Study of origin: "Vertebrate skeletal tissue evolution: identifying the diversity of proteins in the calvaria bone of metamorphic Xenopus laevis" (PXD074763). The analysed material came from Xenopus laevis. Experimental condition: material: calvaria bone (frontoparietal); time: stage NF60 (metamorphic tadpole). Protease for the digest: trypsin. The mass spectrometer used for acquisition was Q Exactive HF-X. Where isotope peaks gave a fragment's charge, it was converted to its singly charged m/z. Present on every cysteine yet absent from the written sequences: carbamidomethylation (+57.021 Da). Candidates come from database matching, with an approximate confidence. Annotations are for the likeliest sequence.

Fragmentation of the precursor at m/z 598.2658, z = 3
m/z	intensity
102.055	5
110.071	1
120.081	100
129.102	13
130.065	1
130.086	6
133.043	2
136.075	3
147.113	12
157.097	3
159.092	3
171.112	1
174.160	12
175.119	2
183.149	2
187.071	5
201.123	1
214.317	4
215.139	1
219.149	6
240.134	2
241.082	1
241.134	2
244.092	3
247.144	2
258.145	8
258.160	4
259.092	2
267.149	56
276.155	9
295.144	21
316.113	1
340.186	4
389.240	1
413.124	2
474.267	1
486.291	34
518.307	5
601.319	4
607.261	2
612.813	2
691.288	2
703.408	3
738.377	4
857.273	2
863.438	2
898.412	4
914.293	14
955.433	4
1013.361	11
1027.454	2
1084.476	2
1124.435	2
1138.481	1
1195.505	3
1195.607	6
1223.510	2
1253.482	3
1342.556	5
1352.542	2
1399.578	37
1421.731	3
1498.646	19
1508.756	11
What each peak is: 147.113 y1+, 276.155 y2+, 389.240 y3+, 486.291 y4+, 601.319 y5+, 738.377 y6+, 898.412 y7+, 955.433 y8+, 1084.476 y9+, 607.261 y10++, 1342.556 y11+, 1399.578 y12+, 1498.646 y13+, 295.144 b2+, 129.102 y1-H2O+, 130.086 y1-NH3+, 258.145 y2-H2O+, 1195.505 y10-H2O+, 691.288 y12-H2O++, 267.149 a2+, 157.097 int(VG), 187.071 int(GE), 219.149 int(FV-CO), 241.082 int(EE-H2O), 247.144 int(FV), 259.092 int(EE), 316.113 int(GEE), 340.186 int(PLE), 413.124 int(CHD), 102.055 immonium E, 110.071 immonium H, 120.081 immonium F, 133.043 immonium C(cam)
Candidate: FFVGEEEGCHDPLEK - 0.90 / FFVGGEEECHDPLEK - 0.10
The fragments do not clearly separate these candidates.
Mods: only the fixed ones | Theoretical neutral mass: 1791.7774 Da | Error: -1.0 ppm | Share of listed intensity explained: 77% | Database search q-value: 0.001